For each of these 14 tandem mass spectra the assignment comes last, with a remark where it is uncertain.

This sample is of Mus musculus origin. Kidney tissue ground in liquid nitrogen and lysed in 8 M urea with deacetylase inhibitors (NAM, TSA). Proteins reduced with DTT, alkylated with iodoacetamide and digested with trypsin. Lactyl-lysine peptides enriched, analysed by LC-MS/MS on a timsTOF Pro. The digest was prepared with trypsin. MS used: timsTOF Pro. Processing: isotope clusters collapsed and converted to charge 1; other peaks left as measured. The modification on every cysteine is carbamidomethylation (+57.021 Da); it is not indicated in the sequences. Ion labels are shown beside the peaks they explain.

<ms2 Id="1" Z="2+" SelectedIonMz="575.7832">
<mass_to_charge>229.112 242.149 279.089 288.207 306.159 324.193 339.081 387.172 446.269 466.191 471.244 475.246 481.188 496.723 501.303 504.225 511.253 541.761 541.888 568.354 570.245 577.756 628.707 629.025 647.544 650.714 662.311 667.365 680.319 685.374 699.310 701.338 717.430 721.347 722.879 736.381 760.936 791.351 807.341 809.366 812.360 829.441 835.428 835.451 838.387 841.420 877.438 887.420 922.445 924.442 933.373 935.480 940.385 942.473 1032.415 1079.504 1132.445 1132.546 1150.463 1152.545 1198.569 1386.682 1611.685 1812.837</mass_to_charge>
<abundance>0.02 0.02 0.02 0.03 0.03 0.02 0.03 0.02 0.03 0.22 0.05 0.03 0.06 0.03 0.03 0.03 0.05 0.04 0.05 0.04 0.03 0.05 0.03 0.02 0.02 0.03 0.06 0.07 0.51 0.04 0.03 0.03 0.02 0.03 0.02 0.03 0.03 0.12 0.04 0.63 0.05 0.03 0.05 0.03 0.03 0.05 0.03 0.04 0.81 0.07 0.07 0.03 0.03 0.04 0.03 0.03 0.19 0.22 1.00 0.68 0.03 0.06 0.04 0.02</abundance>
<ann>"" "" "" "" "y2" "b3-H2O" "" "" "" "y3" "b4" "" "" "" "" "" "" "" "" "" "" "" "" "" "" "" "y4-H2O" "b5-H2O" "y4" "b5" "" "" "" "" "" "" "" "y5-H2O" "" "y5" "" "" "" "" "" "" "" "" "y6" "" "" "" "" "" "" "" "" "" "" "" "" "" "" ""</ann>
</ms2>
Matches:
* EVLEK(+86.04)CMR | 0.90
Matched intensity: 40%; From protein: Nuclear cap-binding protein subunit 1 (Ncbp1, Q3UYV9); Organism: Mus musculus; Neutral mass: 1149.552 Da; Order not shown by the fragments: E1-V2, M7-R8

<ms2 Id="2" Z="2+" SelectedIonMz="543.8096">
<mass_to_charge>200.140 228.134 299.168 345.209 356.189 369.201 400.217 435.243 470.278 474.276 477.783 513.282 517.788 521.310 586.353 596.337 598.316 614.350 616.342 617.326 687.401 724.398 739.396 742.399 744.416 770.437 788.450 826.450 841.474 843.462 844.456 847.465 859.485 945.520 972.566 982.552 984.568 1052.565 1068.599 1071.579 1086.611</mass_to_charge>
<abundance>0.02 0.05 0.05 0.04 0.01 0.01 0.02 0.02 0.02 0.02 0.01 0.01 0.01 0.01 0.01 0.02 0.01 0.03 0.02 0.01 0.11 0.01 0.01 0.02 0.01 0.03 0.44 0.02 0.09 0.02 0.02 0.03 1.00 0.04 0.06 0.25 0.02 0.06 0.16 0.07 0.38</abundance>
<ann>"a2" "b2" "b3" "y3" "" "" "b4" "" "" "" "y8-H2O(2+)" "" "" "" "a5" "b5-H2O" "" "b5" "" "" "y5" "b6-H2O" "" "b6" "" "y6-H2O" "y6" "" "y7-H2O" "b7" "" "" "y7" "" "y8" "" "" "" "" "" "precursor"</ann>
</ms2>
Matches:
* NLATK(+86.04)QTPK | 0.90
Matched intensity: 74%; From protein: Succinate--CoA ligase [GDP-forming] subunit beta, mitochondrial (Suclg2, Q9Z2I8); Organism: Mus musculus; Neutral mass: 1085.605 Da; Cleavage: one end was not made by the enzyme; Order not shown by the fragments: P8-K9

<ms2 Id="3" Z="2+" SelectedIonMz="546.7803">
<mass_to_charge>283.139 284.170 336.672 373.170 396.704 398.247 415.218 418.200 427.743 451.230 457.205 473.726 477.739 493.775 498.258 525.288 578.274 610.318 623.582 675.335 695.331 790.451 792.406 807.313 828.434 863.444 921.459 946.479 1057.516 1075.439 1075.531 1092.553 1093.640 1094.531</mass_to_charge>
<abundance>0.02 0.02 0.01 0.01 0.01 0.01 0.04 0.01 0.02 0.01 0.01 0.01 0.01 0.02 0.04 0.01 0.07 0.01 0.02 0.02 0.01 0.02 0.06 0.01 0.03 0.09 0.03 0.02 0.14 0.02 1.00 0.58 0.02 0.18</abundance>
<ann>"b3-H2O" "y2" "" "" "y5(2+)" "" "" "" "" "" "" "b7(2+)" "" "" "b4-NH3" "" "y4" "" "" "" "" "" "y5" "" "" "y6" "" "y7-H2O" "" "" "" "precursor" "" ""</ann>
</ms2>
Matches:
* QTAK(+86.04)YMHK | 0.40
Neutral mass: 1091.546 Da

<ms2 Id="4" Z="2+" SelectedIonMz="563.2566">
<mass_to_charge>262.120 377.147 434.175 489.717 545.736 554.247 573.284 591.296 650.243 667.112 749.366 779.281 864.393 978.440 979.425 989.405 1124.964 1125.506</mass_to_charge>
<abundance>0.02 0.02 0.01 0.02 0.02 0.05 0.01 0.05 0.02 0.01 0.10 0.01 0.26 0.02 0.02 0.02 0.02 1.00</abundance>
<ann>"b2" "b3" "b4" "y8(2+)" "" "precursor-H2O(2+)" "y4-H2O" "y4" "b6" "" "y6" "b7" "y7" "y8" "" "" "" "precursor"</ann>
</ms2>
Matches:
* FNDGTDEK(+72.02)K | 0.85
Matched intensity: 95%; From protein: ATP synthase F(1) complex subunit alpha, mitochondrial (Atp5f1a, Q03265); Organism: Mus musculus; Neutral mass: 1124.499 Da; Order not shown by the fragments: K8-K9

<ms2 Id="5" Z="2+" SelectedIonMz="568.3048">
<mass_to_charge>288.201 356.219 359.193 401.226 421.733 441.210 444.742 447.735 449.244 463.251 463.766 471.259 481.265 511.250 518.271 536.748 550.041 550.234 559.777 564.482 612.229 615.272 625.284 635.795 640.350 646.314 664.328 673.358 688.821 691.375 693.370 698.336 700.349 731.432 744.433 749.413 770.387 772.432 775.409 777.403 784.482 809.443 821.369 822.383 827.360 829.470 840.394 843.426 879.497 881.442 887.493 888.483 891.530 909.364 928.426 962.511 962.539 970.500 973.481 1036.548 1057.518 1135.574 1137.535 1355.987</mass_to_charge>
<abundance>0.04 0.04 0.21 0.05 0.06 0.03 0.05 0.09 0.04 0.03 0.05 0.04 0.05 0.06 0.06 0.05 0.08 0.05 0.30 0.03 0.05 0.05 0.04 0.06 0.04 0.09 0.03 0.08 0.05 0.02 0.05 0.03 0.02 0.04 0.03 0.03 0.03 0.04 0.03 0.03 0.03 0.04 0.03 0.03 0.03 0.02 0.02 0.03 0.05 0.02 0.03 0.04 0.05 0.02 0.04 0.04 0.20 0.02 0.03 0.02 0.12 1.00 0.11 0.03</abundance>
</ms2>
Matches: unassigned
Neutral mass: 1134.595 Da

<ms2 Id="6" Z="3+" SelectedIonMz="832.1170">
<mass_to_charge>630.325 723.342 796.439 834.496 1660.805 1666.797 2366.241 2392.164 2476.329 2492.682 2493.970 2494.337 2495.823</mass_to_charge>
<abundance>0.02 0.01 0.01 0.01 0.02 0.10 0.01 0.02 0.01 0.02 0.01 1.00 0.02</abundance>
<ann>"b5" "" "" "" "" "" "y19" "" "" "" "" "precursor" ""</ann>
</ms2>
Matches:
* KMQELLQTQDFSKFQALK(+86.04)PK | 0.15
* KMQELLQTQDFSK(+86.04)FQALKPK | 0.15
* KMQELLQTQDFSKFQALKPK(+86.04) | 0.05
Localization is not certain.
Neutral mass: 2493.329 Da

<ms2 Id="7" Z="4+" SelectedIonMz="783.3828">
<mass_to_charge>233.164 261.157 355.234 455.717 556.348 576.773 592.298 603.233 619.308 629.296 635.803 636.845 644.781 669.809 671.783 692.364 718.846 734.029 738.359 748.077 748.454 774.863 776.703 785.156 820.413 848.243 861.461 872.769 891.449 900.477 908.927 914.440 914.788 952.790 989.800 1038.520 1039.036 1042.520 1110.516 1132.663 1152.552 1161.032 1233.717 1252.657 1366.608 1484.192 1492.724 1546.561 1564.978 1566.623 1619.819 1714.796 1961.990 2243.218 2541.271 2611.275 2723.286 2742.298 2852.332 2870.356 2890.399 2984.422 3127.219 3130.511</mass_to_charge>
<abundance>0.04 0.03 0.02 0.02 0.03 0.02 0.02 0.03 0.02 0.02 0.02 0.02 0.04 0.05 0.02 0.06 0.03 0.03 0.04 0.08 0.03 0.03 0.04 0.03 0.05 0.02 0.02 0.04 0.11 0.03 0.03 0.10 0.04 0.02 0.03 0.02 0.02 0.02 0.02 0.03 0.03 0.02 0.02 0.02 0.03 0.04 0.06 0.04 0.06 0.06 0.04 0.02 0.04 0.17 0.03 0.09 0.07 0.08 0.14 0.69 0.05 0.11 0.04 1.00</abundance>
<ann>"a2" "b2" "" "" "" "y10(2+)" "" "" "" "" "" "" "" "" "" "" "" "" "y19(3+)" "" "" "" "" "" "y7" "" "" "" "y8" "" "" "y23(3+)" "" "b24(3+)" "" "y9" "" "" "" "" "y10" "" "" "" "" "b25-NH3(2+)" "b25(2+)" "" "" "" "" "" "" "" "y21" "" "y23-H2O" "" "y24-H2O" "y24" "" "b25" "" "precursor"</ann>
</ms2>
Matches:
* FLEEAK(+86.04)NHYQAEVFSVNFAESEEAKK | 0.35
Neutral mass: 3129.502 Da

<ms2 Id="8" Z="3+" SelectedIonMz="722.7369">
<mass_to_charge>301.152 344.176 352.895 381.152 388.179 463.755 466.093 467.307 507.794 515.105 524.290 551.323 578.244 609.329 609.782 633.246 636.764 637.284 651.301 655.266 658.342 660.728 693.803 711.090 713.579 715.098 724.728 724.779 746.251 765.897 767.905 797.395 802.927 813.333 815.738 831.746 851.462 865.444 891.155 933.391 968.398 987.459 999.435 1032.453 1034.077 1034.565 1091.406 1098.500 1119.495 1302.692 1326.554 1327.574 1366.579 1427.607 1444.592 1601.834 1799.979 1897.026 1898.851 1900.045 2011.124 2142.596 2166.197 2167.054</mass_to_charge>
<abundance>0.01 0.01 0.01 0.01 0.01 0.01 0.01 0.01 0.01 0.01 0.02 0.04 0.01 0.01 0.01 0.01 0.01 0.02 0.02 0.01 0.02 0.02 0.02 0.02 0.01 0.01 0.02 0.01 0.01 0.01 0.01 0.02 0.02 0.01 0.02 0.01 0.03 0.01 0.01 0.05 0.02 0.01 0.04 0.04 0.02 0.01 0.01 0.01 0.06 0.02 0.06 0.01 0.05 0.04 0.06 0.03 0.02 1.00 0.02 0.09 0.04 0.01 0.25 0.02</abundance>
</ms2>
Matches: unidentified
Neutral mass: 2165.189 Da

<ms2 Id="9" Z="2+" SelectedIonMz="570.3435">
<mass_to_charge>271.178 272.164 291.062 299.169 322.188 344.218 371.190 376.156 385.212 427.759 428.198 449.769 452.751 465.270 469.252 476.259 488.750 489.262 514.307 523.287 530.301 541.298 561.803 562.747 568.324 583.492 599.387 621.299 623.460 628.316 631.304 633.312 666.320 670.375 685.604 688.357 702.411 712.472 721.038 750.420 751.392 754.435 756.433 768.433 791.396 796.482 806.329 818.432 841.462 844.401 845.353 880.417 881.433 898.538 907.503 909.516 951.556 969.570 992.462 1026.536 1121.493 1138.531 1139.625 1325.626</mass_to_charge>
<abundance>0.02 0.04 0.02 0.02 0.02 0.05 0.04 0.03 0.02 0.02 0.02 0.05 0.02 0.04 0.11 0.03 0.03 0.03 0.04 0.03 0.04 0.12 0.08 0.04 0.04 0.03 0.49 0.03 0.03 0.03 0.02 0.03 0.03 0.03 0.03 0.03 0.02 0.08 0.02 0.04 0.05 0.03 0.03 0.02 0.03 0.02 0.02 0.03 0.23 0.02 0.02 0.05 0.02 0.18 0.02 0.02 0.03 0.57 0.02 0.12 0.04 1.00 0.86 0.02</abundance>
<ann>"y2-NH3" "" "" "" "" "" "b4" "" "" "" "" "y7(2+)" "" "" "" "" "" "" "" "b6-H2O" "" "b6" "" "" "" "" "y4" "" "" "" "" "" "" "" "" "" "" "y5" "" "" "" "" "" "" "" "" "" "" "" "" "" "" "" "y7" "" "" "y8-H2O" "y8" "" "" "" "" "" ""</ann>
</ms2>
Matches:
* AVAEGIPK(+86.04)LR | 0.90
Matched intensity: 30%; From protein: Methylmalonyl-CoA mutase, mitochondrial (Mmut, P16332); Organism: Mus musculus; Neutral mass: 1138.672 Da; Order not shown by the fragments: A1-V2, P7-R10

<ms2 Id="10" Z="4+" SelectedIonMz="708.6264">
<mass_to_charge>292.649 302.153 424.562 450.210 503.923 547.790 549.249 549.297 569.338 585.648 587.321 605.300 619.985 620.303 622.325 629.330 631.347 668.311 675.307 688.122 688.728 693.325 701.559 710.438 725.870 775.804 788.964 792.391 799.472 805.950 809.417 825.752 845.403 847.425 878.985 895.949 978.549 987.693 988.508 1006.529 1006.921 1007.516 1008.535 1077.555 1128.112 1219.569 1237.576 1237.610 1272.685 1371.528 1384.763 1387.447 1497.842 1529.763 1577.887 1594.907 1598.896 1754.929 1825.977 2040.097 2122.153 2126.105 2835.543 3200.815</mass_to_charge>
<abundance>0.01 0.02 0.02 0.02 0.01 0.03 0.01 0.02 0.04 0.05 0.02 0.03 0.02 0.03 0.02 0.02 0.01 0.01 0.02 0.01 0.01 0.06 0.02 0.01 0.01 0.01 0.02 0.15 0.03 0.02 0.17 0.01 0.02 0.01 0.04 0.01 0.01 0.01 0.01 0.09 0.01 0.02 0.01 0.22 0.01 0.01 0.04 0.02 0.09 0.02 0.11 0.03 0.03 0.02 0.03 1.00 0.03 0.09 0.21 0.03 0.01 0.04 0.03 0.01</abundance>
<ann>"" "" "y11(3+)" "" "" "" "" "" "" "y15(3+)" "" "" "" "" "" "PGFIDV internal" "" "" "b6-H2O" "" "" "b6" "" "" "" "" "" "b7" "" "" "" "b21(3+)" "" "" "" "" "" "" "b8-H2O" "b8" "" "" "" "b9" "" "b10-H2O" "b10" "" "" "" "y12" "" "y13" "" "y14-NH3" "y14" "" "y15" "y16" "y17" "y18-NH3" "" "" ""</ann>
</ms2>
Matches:
* YPGFIDVK(+86.04)ACPLLANDNILHHLPK | 0.40
Neutral mass: 2830.476 Da

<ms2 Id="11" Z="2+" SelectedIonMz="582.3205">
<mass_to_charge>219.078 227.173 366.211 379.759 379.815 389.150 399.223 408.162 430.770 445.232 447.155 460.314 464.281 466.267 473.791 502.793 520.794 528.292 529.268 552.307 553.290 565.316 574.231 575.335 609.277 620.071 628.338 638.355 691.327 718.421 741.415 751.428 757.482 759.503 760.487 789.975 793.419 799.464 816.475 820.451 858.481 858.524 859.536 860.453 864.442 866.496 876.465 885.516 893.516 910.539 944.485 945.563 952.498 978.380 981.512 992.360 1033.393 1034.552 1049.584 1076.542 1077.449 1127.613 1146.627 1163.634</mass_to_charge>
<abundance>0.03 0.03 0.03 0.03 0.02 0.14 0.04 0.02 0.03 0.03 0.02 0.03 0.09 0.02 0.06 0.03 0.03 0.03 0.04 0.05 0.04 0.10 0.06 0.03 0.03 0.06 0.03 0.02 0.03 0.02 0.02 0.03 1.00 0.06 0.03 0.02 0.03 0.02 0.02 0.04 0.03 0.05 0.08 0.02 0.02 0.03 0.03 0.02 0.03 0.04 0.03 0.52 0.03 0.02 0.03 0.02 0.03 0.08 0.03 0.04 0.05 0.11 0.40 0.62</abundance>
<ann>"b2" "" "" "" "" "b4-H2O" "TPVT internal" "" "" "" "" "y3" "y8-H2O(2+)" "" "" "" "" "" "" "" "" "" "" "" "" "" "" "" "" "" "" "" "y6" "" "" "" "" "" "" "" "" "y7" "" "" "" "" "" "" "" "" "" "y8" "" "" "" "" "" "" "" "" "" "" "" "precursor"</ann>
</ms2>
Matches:
* SMSTPVTLK(+72.02)K | 0.20
* SMSTPVTLKK(+72.02) | 0.20
Localization is not certain.
Neutral mass: 1162.626 Da

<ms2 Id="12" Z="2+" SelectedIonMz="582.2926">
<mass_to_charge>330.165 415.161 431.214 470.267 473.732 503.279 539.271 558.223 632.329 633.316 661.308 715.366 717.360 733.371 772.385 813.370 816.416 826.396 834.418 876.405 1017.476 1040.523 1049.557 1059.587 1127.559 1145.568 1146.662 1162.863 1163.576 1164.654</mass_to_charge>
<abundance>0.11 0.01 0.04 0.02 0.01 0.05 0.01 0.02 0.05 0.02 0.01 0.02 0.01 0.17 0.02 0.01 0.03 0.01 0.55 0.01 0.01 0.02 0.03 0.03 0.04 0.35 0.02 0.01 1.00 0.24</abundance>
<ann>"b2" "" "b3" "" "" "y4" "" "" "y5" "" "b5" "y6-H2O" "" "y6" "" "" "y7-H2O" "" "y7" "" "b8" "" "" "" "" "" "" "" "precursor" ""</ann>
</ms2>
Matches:
* DK(+86.04)TTEENIK | 0.90
Matched intensity: 69%; From protein: Hsc70-interacting protein (St13, Q99L47); Organism: Mus musculus; Neutral mass: 1162.571 Da; Order not shown by the fragments: D1-K2, E6-I8

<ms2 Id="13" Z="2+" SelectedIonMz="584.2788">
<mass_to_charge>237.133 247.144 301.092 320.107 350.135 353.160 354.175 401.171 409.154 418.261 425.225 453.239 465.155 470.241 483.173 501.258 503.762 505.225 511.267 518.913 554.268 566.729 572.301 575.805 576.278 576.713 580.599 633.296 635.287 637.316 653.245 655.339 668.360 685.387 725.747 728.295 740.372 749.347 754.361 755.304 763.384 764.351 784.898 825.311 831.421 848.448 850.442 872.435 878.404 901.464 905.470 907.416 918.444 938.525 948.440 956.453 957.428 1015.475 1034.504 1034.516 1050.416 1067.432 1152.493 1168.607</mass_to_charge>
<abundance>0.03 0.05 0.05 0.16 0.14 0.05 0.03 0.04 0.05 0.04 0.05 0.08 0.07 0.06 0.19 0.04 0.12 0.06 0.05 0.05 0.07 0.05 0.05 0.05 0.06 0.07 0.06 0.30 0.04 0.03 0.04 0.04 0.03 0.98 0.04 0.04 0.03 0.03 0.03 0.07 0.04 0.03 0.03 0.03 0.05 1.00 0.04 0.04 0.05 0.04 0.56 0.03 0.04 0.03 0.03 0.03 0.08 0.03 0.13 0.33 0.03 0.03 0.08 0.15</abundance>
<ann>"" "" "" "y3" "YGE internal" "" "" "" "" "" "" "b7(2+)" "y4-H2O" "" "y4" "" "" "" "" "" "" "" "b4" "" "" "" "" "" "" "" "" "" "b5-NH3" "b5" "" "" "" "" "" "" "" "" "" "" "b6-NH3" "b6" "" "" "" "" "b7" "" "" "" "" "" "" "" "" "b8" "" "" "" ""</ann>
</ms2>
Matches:
* KK(+86.04)NDIYGED | 0.55
* K(+86.04)KNDIYGED | 0.35
Localization is not certain.
From protein: Rab GDP dissociation inhibitor beta (Gdi2, Q61598); Organism: Mus musculus; Neutral mass: 1166.543 Da

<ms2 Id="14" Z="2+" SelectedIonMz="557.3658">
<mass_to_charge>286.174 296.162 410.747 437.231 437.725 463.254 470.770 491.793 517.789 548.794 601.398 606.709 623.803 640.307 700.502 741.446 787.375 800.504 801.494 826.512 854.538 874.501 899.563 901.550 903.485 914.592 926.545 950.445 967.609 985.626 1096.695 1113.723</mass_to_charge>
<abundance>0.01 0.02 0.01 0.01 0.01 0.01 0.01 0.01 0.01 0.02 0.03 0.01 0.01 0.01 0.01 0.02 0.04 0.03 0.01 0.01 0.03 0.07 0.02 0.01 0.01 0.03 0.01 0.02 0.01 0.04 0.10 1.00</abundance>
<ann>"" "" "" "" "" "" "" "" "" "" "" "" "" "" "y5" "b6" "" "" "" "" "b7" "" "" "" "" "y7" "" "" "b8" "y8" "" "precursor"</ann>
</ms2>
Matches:
* KADVLK(+86.04)ILK | 0.40
Neutral mass: 1112.717 Da